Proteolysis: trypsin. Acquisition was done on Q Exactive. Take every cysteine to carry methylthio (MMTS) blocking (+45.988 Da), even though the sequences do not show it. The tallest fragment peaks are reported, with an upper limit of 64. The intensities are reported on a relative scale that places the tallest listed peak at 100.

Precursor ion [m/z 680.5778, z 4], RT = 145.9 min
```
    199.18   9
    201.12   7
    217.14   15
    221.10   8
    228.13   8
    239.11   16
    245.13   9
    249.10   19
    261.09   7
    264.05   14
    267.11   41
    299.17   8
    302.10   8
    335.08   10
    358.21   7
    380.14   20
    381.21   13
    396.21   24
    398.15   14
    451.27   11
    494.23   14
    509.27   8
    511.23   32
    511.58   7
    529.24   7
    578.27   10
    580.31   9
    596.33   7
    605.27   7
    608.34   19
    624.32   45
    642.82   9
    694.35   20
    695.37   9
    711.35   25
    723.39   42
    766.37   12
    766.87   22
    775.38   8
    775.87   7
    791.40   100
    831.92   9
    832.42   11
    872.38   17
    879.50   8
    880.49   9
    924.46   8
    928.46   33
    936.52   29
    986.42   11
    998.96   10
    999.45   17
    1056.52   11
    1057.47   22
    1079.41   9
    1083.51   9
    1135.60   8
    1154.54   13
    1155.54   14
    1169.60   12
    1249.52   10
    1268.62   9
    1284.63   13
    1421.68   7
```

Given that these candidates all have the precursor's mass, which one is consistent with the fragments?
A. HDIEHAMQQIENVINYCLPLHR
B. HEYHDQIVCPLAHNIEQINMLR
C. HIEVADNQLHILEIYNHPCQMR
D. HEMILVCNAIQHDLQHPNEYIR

Pick D, HEMILVCNAIQHDLQHPNEYIR. b and y ions with a match: 1 for A, 1 for B, 0 for C and 25 for D.

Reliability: almost certain, 99%
Fragment annotation: 451.27 -> y3 | 580.31 -> y4 | 694.35 -> y5 | 791.40 -> y6 | 396.21 -> y6^2+ | 928.46 -> y7 | 1056.52 -> y8 | 1169.60 -> y9 | 1284.63 -> y10 | 642.82 -> y10^2+ | 1421.68 -> y11 | 711.35 -> y11^2+ | 775.38 -> y12^2+ | 831.92 -> y13^2+ | 924.46 -> y15^2+ | 998.96 -> y16^2+ | 267.11 -> b2 | 398.15 -> b3 | 511.23 -> b4 | 624.32 -> b5 | 723.39 -> b6 | 872.38 -> b7 | 986.42 -> b8 | 1057.47 -> b9 | 529.24 -> b9^2+ | 766.37 -> y12-18^2+ | 766.87 -> y12-17^2+ | 249.10 -> b2-18 | 380.14 -> b3-18 | 239.11 -> a2 | 217.14 -> int. MI-28 | 245.13 -> int. MI | 261.09 -> int. EM | 264.05 -> int. CN | 299.17 -> int. NAI | 335.08 -> int. CNA | 358.21 -> int. MIL | 494.23 -> int. IQHD | 832.42 -> y13^2+ iso1 | 999.45 -> y16^2+ iso1